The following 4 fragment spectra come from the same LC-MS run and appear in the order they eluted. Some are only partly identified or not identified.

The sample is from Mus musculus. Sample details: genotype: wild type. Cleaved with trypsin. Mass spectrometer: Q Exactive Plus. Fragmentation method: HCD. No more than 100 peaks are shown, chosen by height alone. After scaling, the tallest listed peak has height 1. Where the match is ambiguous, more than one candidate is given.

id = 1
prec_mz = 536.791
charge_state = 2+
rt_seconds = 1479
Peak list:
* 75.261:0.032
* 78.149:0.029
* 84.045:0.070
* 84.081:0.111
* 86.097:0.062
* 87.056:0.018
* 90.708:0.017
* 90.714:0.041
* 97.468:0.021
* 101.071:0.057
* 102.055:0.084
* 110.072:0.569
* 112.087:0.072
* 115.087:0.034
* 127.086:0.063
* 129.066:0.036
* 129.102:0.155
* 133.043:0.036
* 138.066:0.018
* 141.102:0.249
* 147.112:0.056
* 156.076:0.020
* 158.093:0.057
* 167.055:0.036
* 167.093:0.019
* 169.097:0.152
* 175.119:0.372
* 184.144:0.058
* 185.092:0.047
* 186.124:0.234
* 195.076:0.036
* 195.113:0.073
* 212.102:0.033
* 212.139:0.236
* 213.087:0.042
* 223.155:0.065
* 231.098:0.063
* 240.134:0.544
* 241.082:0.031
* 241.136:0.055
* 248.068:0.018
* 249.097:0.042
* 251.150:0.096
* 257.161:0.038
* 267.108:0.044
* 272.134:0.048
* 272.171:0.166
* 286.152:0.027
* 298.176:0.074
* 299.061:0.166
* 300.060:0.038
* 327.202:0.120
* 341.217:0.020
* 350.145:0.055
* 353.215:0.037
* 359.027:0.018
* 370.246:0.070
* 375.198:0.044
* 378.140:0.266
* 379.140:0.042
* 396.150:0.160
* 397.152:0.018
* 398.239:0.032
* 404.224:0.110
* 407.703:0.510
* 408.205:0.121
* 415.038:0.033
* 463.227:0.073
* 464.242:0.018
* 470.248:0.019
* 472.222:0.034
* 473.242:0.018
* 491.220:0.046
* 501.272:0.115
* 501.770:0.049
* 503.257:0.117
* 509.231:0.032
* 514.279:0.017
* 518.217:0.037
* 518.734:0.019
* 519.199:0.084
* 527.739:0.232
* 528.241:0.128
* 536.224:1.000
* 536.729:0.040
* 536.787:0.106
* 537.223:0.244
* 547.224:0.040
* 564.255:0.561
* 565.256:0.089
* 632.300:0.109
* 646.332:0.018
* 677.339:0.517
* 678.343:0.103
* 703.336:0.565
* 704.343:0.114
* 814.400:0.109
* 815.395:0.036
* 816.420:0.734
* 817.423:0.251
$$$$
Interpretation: AK[Carbamidomethyl]LAEQAER - moderate; [Carbamidomethyl]-AKLAEQAER - very low
Peak annotations under the best match: y1 (175.119), y3 (375.198), y4 (503.257), y5 (632.300), y6 (703.336), y7 (816.420), y8^2+ (501.272), b2 (257.161), b3 (370.246), y1-NH3 (158.093), y2-H2O (286.152), b2-NH3 (240.134), b3-NH3 (353.215), b4-H2O^2+ (212.139), prec^2+ (536.787), immonium E-H2O (84.045), immonium L/I (86.097), immonium Q (101.071), immonium E (102.055), immonium R-NH3 (112.087), b2-NH3 M+1 (241.136), y8^2+ M+1 (501.770), y6 M+1 (704.343), y7 M+1 (817.423)

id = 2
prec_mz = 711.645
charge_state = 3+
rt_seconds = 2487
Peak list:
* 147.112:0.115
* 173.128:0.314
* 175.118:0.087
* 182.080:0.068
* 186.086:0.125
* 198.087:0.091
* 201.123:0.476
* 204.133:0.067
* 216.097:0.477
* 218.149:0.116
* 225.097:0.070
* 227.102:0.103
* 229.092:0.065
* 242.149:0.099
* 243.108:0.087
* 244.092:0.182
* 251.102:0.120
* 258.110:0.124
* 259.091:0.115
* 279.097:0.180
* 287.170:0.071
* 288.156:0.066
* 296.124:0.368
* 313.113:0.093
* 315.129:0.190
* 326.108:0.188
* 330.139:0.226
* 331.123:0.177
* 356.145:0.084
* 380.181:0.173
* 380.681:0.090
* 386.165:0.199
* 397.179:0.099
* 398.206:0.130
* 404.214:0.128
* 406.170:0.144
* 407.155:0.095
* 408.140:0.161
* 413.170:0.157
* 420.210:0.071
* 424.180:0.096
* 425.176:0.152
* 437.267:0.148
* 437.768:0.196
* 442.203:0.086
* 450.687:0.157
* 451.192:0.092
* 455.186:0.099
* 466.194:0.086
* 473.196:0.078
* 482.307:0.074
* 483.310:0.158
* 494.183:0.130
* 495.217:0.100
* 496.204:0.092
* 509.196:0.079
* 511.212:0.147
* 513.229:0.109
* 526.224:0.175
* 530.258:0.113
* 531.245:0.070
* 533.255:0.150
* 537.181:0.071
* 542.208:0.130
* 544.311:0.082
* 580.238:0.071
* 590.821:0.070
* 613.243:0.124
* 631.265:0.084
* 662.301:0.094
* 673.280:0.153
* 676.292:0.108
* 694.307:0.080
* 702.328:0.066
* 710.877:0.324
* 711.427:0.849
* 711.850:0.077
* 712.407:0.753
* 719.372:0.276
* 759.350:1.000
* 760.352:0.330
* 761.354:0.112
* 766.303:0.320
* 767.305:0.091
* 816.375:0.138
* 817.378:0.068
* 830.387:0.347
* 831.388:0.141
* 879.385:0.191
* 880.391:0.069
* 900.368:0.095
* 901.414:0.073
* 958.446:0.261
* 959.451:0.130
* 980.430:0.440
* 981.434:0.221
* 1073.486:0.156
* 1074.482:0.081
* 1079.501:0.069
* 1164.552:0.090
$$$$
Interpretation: [Carbamidomethyl]-AGEASAESTGAADGAAPEEGEAK - moderate
Peak annotations: y1 (147.112), y2 (218.149), y4 (404.214), y5 (533.255), y6 (662.301), y7 (759.350), y7^2+ (380.181), y8 (830.387), y9 (901.414), y10 (958.446), y11 (1073.486), b2 (186.086), b3 (315.129), b4 (386.165), b5 (473.196), b7 (673.280), y2-NH3 (201.123), y9-H2O^2+ (442.203), b5-H2O (455.186), b6-H2O (526.224), b10-H2O (900.368), int. ADG (244.092), int. GEA (258.110), int. PEE (356.145), int. PEEGE (542.208), int. PEEGEA (613.243), y7^2+ M+1 (380.681), y7 M+1 (760.352), y7 M+2 (761.354), y8 M+1 (831.388), y10 M+1 (959.451), y11 M+1 (1074.482)

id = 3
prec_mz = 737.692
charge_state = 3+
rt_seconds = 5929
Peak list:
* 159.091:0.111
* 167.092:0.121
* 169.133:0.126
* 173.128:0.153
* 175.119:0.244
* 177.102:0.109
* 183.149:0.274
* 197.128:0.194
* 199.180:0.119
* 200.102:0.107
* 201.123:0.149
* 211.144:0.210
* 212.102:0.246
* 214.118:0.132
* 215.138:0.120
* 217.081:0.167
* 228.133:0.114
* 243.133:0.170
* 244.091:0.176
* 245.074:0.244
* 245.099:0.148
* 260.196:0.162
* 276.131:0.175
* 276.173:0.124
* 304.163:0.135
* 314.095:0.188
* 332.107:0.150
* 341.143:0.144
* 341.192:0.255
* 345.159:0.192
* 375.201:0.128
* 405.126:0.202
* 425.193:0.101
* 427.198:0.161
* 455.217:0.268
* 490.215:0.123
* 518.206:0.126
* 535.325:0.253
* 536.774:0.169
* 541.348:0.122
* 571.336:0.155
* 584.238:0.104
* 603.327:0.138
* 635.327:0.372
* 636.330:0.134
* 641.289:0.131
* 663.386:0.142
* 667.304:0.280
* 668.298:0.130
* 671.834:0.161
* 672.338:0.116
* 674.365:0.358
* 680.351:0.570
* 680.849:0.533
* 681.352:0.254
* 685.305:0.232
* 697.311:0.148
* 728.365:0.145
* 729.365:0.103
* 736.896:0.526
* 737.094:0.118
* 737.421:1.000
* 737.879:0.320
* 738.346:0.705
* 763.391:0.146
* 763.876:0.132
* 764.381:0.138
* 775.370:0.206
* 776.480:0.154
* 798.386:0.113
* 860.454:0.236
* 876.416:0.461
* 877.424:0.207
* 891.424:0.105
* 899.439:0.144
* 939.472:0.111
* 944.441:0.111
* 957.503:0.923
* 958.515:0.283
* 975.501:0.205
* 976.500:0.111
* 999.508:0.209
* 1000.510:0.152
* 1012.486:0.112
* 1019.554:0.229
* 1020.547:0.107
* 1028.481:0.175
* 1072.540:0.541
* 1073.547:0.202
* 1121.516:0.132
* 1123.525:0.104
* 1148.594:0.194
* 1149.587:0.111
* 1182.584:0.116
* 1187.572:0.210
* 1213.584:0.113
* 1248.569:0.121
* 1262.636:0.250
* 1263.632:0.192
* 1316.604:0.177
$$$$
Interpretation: QAEIENPLEDPVTGDYVH[Carbamidomethyl]K - moderate; QAEIENPLEDPVTGDYVHK[Carbamidomethyl] - very low
Peak annotations under the best match: y2 (341.192), y4 (603.327), y6 (775.370), y7 (876.416), y8 (975.501), y9 (1072.540), y9^2+ (536.774), y10 (1187.572), y11 (1316.604), y13^2+ (763.876), b2 (200.102), b6 (685.305), b6-H2O (667.304), b6-NH3 (668.298), b10-H2O (1121.516), int. ENP (341.143), y13^2+ M+1 (764.381), y7 M+1 (877.424), y8 M+1 (976.500), y9 M+1 (1073.547)

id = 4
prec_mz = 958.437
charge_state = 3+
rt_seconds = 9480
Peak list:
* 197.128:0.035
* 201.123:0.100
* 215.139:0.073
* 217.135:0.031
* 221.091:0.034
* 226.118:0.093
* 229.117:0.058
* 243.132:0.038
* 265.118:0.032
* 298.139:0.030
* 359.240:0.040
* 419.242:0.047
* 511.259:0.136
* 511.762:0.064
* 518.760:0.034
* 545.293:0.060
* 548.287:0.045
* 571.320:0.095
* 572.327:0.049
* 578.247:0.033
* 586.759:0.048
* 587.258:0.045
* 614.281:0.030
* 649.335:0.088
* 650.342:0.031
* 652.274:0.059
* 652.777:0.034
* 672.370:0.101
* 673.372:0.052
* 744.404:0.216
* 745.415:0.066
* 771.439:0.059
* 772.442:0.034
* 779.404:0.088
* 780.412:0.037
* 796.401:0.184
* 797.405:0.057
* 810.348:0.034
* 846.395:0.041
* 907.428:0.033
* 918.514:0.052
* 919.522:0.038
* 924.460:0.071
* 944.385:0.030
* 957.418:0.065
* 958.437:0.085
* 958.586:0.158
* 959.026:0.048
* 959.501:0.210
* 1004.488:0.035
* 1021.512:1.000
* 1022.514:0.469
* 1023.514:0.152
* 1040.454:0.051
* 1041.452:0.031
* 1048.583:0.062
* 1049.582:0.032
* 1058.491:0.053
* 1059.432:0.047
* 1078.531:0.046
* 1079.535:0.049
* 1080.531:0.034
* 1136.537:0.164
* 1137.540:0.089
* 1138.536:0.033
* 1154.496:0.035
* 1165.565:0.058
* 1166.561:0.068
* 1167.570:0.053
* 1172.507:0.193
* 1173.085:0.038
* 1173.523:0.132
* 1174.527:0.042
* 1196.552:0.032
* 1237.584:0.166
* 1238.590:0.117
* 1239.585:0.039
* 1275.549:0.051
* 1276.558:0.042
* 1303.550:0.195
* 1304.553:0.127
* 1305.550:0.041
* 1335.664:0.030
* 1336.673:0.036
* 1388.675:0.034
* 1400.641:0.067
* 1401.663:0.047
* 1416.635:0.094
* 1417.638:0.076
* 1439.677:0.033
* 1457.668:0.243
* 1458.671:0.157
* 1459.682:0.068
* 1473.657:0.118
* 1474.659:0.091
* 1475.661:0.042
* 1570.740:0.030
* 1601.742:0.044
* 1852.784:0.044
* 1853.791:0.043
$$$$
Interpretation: LDWSH[Carbamidomethyl]NFTNMLGYTDPQFTELMR - moderate
Peak annotations: y3 (419.242), y4 (548.287), y5 (649.335), y6 (796.401), y7 (924.460), y8 (1021.512), y8^2+ (511.259), y9 (1136.537), y10 (1237.584), y11 (1400.641), y12 (1457.668), y13 (1570.740), b2 (229.117), b6 (810.348), b9 (1172.507), b9^2+ (586.759), b10 (1303.550), b10^2+ (652.274), b11 (1416.635), b12 (1473.657), b15 (1852.784), y7-NH3 (907.428), y8-NH3 (1004.488), b8-H2O (1040.454), b9-H2O (1154.496), b9-NH3^2+ (578.247), a2 (201.123), a10 (1275.549), prec^3+ (958.437), int. EL-CO (215.139), int. GY (221.091), int. PQ (226.118), int. EL (243.132), int. YT (265.118), y8^2+ M+1 (511.762), b9^2+ M+1 (587.258), y5 M+1 (650.342), b10^2+ M+1 (652.777), y6 M+1 (797.405), y8 M+1 (1022.514), y8 M+2 (1023.514), b8-H2O M+1 (1041.452), y9 M+1 (1137.540), y9 M+2 (1138.536), y10 M+1 (1238.590), y10 M+2 (1239.585), a10 M+1 (1276.558), b10 M+1 (1304.553), b10 M+2 (1305.550), b11 M+1 (1417.638), y12 M+1 (1458.671), y12 M+2 (1459.682), b12 M+1 (1474.659), b12 M+2 (1475.661), b15 M+1 (1853.791)